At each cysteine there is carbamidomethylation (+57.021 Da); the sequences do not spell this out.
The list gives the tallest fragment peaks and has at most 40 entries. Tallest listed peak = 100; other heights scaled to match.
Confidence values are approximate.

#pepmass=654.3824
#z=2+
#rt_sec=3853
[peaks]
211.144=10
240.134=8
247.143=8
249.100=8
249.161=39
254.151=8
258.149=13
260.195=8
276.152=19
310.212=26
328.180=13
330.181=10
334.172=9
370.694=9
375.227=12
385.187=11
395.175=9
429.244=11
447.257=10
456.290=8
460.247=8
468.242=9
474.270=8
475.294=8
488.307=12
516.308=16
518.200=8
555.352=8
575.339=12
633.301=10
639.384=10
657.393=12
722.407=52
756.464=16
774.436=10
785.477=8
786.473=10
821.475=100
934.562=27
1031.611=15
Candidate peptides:
1. YLPIVFSLVEK, near certain, 99%
Mods: none
Elemental formula: C65H102N12O16
Precursor error: -2.6 ppm
Cleavages seen: 8 of 10
Interpreted peaks: 211.14 [int LP], 247.14 [int VF], 249.16 [a2], 276.15 [y2], 310.21 [int PIV], 375.23 [y3], 447.26 [int IVFS], 488.31 [y4], 516.31 [y9++], 575.34 [y5], 657.39 [int PIVFSL], 722.41 [y6], 821.48 [y7], 934.56 [y8], 1031.61 [y9]

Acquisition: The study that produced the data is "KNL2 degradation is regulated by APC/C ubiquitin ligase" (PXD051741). Species of origin: Arabidopsis thaliana. The sample: extract: IgG bead affinity purification, in-gel tryptic digest. Proteolysis: trypsin. The peptides were measured on maXis.